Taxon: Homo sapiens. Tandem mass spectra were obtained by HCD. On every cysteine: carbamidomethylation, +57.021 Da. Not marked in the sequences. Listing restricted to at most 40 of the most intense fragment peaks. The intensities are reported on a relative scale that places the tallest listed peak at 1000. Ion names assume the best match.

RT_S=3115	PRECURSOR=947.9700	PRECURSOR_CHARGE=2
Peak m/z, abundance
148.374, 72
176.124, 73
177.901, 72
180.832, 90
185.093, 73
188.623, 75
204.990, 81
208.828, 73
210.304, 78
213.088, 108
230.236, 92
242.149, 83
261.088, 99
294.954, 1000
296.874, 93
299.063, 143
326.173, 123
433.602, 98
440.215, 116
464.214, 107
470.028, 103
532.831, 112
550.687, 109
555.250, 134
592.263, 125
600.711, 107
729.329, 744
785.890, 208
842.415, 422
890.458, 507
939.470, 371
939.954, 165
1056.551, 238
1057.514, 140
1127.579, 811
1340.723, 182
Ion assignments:
464.214	y_4
592.263	y_5 +Q
729.329	y_6 +H
842.415	y_7 +L
1056.551	y_9 +TL
1127.579	y_10 +A
890.458	y_16(2+)
213.088	b_2 +DP
326.173	b_3 +L
440.215	b_4 +N
555.250	b_5 +D
185.093	a_2
Suggested sequence: DPLNDNVATLLHQSSDR (99%)
PTMs: none | Matched intensity: 49% | Observed mass: 1893.925 Da | Residues the ladder does not order: N6-V7, T9-L10, S14-R17